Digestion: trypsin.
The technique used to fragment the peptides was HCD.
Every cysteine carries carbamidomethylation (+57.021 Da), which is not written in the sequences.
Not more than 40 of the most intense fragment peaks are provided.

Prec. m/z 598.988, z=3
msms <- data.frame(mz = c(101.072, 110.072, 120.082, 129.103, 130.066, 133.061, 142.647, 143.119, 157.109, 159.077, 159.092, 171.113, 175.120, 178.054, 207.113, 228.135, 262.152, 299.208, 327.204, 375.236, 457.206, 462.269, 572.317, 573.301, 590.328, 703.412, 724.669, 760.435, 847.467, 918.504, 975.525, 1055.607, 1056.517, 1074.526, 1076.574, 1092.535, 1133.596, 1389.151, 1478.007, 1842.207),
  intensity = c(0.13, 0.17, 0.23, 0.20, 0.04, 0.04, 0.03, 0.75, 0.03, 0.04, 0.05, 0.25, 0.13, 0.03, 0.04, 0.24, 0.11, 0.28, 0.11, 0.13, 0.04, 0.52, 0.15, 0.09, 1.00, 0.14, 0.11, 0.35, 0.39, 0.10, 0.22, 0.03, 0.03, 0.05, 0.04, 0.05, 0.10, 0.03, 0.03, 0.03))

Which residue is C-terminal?
It is arginine (R).

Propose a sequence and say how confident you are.
GIGVFSTGTGASGIQSLSR
How sure: 99%

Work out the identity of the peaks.
590.328: y5
143.119: a2
462.269: y4
847.467: y8
760.435: y7
299.208: a4
171.113: b2
228.135: b3
120.082: imm(F)
975.525: y10
572.317: y5-H2O
703.412: y6
175.120: y1
375.236: y3
101.072: imm(Q)
262.152: y2
327.204: b4
918.504: y9
1133.596: y12
573.301: y5-NH3
1074.526: b13-H2O
1092.535: b13
159.077: internal TG
1076.574: y11
157.109: y1-H2O

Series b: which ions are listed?
b2, b3, b4 and b13.

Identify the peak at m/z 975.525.
Peak at m/z 975.525, assigned y10: the last 10 residues (GASGIQSLSR), charge 1+.

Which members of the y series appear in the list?
y1, y2, y3, y4, y5, y6, y7, y8, y9, y10, y11 and y12.